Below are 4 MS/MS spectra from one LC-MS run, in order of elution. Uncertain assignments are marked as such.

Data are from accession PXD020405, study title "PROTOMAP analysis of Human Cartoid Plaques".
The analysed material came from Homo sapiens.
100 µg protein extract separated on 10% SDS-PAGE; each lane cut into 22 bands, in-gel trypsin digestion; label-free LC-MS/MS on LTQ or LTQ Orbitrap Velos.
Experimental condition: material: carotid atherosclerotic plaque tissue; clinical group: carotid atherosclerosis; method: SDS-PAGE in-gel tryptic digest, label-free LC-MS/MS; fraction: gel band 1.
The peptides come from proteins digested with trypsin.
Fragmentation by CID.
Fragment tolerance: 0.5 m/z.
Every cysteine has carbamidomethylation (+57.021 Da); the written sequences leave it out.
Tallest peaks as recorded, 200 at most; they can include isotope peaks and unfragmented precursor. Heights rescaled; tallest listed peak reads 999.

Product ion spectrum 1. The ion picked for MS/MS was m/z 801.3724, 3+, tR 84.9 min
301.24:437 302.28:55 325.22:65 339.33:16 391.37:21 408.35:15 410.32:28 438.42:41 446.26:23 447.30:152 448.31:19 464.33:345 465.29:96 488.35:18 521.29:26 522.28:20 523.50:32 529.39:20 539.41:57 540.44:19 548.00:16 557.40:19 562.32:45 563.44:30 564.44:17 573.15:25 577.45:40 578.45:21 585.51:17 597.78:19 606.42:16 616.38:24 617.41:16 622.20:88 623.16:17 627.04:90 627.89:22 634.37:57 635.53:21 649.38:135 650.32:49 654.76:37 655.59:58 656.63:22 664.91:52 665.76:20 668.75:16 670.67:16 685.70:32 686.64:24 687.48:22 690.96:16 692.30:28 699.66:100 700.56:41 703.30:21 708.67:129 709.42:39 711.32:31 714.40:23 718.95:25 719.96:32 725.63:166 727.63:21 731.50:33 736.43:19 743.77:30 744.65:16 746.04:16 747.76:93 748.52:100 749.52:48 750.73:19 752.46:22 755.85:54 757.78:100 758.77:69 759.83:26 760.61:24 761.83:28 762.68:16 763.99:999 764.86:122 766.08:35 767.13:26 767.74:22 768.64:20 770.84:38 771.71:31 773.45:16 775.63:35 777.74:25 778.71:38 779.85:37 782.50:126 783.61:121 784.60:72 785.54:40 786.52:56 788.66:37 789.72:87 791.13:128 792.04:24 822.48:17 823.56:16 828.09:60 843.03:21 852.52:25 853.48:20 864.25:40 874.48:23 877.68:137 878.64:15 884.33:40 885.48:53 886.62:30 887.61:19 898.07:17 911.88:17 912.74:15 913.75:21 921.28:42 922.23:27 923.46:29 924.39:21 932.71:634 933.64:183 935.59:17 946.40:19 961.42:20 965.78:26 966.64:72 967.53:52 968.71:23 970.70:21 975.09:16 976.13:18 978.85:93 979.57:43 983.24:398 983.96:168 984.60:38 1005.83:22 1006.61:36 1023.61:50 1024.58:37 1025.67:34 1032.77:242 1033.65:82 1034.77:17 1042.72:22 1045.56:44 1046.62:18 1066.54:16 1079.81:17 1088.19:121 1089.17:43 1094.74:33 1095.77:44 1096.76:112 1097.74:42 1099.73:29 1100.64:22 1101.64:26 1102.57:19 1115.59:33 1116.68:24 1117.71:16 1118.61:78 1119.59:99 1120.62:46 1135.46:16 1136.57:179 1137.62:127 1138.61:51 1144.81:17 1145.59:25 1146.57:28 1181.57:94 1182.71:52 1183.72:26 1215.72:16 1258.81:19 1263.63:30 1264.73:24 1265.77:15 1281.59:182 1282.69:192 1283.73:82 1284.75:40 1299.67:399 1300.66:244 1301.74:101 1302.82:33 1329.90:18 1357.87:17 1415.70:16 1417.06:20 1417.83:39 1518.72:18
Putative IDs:
1. IPQVTPADSGEYVCHVSN(+0.98)GAGSR, 0.90
Mods: deamidation on N18 | From protein: Basement membrane-specific heparan sulfate proteoglycan core protein (HSPG2, P98160)
Labelled peaks:
| m/z | ion |
|---|---|
| 301.24 | y3-H2O |
| 438.42 | b4 |
| 447.30 | y5 |
| 448.31 | y5+i |
| 562.32 | y6 |
| 622.20 | y18^3 |
| 649.38 | y7 |
| 650.32 | y7+i |
| 747.76 | y14^2 |
| 748.52 | y8 |
| 749.52 | y8+i |
| 763.99 | y22^3 |
| 791.13 | y15^2 |
| 877.68 | b16^2 |
| 885.48 | y9 |
| 886.62 | y9+i |
| 932.71 | y18^2 |
| 978.85 | b18^2 |
| 983.24 | y19^2 |
| 1032.77 | y20^2 |
| 1045.56 | y10 |
| 1046.62 | y10+i |
| 1096.76 | y21^2 |

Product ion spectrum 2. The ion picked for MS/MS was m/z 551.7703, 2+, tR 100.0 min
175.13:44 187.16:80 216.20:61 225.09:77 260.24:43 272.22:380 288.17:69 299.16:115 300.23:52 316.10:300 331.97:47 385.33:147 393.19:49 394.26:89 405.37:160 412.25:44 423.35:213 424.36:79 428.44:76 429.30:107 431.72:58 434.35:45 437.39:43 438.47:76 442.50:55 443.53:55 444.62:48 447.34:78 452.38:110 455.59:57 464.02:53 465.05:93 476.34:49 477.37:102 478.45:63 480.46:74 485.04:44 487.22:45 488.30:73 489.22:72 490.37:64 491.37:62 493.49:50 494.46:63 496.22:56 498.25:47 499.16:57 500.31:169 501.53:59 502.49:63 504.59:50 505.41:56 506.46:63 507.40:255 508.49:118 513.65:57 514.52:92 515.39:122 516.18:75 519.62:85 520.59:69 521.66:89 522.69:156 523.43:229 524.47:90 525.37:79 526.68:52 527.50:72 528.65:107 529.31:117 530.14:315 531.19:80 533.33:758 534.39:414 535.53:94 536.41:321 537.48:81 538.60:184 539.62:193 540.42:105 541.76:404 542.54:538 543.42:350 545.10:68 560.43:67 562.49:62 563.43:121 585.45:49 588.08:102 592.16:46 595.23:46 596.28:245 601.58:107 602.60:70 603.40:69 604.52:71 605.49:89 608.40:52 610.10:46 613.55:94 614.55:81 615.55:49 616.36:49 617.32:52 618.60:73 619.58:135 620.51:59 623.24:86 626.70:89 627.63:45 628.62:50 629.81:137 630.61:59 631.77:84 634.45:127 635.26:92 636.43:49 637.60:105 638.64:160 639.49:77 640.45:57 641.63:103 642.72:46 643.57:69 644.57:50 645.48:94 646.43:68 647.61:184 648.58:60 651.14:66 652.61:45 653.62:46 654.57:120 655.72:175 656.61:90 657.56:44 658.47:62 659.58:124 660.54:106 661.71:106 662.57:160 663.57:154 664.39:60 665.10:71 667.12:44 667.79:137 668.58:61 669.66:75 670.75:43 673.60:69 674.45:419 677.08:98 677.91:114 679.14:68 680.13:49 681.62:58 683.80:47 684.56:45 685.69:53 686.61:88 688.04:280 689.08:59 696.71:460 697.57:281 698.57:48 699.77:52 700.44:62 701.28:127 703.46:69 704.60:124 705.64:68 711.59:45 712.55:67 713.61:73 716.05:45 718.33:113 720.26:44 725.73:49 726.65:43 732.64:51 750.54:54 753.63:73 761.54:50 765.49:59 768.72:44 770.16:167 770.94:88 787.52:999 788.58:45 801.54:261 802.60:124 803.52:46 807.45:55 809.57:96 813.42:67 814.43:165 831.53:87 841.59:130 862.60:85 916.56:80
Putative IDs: no reliable match

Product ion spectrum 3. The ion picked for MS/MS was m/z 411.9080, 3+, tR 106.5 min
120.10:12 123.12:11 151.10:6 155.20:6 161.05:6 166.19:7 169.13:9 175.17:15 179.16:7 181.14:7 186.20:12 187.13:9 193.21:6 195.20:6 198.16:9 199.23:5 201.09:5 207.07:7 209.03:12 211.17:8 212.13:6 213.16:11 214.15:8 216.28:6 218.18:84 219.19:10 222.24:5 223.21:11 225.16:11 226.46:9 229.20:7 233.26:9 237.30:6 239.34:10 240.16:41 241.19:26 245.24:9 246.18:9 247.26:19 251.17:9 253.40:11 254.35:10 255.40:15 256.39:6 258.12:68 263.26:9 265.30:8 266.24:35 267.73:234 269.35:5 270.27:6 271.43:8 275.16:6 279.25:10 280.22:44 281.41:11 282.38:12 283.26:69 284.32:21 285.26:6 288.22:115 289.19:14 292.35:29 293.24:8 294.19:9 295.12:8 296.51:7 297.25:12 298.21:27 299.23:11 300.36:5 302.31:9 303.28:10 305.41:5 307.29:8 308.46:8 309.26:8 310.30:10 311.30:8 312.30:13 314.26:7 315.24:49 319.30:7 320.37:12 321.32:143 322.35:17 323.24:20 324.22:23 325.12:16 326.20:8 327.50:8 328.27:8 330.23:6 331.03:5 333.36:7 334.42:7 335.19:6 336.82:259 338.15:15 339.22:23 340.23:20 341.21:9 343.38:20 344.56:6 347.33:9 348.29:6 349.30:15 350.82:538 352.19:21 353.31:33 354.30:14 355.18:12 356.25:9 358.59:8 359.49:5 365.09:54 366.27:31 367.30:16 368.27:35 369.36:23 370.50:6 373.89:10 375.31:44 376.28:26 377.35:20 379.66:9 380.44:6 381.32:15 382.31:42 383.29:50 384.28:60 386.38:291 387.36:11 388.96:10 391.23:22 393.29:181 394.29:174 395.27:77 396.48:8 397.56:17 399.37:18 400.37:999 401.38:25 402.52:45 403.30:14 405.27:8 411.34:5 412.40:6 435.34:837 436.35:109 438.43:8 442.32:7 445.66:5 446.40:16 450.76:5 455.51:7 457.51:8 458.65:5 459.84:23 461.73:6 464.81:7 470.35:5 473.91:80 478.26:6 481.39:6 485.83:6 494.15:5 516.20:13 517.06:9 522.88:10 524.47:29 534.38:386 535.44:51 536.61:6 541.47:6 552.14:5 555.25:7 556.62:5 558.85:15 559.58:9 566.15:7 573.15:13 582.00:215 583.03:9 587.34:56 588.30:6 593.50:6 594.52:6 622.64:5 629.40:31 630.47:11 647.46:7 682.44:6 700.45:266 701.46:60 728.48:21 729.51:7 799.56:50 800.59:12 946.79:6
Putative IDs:
1. AN(+0.98)RPFLVFIR, 0.90
Mods: deamidation on N2 | From protein: Antithrombin-III (SERPINC1, P01008)
Labelled peaks:
| m/z | ion |
|---|---|
| 218.18 | y3^2 |
| 267.73 | y4^2 |
| 288.22 | y2 |
| 324.22 | y5^2 |
| 350.82 | b6^2 |
| 400.37 | b7^2 |
| 435.34 | y3 |
| 436.35 | y3+i |
| 473.91 | b8^2 |
| 524.47 | y8^2 |
| 534.38 | y4 |
| 535.44 | y4+i |
| 582.00 | y9^2 |
| 587.34 | b5 |
| 588.30 | b5+i |
| 700.45 | b6 |
| 701.46 | b6+i |
| 799.56 | b7 |
| 800.59 | b7+i |

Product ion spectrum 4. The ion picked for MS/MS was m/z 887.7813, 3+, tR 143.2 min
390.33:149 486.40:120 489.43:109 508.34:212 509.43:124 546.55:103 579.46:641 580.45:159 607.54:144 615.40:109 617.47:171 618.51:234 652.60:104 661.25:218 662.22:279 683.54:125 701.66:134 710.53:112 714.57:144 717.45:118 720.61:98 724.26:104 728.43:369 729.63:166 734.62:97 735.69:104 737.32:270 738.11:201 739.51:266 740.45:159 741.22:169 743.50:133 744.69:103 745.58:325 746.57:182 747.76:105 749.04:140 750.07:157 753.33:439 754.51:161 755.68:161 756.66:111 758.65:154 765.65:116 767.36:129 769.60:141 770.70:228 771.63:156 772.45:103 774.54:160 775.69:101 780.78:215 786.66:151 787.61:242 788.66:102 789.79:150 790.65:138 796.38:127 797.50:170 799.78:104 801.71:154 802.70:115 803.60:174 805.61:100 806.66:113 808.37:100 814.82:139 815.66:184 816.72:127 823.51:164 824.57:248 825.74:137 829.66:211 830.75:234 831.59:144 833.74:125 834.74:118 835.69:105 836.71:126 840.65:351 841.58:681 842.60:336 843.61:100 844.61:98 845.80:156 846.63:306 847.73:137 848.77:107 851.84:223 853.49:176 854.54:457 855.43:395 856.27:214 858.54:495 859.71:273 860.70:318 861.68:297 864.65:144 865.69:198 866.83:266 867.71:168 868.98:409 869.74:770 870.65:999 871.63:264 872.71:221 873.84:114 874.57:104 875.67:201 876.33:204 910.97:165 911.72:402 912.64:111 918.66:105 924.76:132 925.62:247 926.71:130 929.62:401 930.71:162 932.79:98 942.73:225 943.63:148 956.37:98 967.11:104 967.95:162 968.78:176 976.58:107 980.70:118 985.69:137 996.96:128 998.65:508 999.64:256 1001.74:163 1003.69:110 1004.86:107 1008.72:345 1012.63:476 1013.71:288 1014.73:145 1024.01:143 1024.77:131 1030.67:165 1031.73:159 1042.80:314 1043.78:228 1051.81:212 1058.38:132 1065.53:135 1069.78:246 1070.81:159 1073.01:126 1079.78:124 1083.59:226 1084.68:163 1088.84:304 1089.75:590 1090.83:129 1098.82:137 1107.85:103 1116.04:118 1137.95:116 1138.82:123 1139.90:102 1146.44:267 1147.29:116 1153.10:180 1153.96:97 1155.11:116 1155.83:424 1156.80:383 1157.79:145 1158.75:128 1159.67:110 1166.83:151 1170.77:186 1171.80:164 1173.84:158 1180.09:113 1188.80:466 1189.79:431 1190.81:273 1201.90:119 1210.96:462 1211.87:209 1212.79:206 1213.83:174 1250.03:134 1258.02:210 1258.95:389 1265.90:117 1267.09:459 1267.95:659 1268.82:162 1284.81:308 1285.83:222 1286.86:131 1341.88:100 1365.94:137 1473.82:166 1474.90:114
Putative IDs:
1. KIEDELITFVCE(+14.02)TASATCPVVHK, 0.80
Labelled peaks:
| m/z | ion |
|---|---|
| 486.40 | b4 |
| 579.46 | y5 |
| 580.45 | y5+i |
| 615.40 | b5 |
| 710.53 | b6-H2O |
| 728.43 | b6 |
| 739.51 | y6 |
| 740.45 | y6+i |
| 840.65 | y7 |
| 841.58 | b7 |
| 842.60 | b7+i |
| 860.70 | y15^2 |
| 911.72 | b16^2 or y8 |
| 925.62 | b8-NH3 |
| 926.71 | b8-NH3+i |
| 942.73 | b8 |
| 943.63 | b8+i |
| 998.65 | y9 |
| 999.64 | y9+i |
| 1088.84 | y19^2 |
| 1089.75 | b9 |
| 1170.77 | y11 or b10-H2O |
| 1188.80 | b10 |
| 1210.96 | y21^2 |
| 1267.09 | y22^2 |
| 1473.82 | y13 |
| 1474.90 | y13+i |